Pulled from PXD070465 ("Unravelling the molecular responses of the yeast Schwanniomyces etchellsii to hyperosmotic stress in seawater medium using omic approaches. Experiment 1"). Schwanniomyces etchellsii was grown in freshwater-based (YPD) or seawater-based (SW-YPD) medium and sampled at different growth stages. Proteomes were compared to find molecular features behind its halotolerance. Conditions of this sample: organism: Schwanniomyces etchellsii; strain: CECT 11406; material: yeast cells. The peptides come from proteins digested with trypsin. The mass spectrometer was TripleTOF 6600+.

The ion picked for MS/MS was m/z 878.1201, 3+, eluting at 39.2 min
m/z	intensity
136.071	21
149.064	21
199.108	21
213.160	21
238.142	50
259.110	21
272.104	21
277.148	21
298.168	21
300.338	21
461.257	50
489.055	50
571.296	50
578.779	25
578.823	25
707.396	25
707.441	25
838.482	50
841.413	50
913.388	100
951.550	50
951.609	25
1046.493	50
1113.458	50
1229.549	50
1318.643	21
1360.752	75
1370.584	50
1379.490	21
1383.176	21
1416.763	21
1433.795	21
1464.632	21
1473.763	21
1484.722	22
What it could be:
1. VGANALAQLLPTLQESLYSSDQDAK [0.60]
Measured neutral mass: 2631.338 Da
Peaks accounted for: b8-H2O 707.40 | b9 838.48 | y15++ 841.41 | y8 913.39 | b10 951.55 | y12 1370.58